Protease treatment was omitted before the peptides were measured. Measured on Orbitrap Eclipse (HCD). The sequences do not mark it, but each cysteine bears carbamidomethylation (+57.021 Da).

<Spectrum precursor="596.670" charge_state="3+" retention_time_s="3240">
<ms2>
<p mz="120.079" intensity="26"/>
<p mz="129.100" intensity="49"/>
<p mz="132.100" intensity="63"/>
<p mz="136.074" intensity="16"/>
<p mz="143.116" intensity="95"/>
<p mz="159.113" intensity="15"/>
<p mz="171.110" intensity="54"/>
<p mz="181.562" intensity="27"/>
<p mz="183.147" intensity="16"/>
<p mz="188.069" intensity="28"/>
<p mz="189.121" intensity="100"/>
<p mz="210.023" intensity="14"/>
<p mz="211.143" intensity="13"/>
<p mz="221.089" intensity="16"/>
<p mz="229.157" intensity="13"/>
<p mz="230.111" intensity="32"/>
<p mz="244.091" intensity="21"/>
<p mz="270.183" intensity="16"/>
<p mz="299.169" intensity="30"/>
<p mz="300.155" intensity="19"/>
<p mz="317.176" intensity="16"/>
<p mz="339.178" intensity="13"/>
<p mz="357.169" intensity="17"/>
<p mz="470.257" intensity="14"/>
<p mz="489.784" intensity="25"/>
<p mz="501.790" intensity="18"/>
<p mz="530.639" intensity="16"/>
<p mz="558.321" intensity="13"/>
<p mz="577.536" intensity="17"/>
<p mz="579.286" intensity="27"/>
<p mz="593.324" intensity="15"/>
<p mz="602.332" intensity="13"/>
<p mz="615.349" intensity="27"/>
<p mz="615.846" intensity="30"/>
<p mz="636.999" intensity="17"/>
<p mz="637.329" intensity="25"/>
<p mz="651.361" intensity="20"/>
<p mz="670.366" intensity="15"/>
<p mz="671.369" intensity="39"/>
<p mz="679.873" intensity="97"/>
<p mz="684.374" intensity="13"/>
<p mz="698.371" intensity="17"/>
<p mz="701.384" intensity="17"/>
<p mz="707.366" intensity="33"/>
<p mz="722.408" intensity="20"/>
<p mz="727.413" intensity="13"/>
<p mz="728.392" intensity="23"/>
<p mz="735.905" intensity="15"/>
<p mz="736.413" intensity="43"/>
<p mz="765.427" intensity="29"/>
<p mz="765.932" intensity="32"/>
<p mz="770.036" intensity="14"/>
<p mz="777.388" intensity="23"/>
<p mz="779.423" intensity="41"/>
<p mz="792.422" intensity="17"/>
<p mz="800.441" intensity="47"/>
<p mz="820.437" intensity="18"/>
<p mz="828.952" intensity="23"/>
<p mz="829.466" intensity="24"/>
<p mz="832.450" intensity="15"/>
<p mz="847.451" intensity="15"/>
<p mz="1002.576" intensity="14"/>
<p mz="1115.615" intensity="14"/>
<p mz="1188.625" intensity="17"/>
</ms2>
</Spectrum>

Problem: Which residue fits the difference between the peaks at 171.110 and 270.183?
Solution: The difference is 99.073, which corresponds to valine (V), residue mass 99.068.

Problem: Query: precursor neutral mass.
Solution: The value is 1786.988 Da, the product of (m/z − 1.00728) and 3.

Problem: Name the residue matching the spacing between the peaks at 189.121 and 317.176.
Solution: The spacing of 128.055 matches glutamine (Q), whose residue mass is 128.059.

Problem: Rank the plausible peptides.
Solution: AVVKKGGSFQLNELQGL, very strong

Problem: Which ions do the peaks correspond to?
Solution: 189.12 (y_2), 679.87 (b_13^2+), 143.12 (a_2), 132.10 (y_1), 171.11 (b_2), 800.44 (b_15^2+), 736.41 (b_14^2+), 671.37 (b_13-NH3^2+), 615.85 (b_12^2+ M+1), 299.17 (y_3-H2O), 615.35 (b_12^2+), 120.08 (imm F), 828.95 (b_16^2+), 244.09 (NE internal), 300.16 (y_3-NH3), 501.79 (b_10^2+), 820.44 (b_16-NH3^2+), 270.18 (b_3), 317.18 (y_3), 1002.58 (b_10), 470.26 (LNEL internal), 727.41 (b_14-H2O^2+), 558.32 (b_11^2+)

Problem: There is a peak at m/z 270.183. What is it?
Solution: m/z 270.183 is assigned as b_3, that is, the first 3 residues (AVV), charge 1+.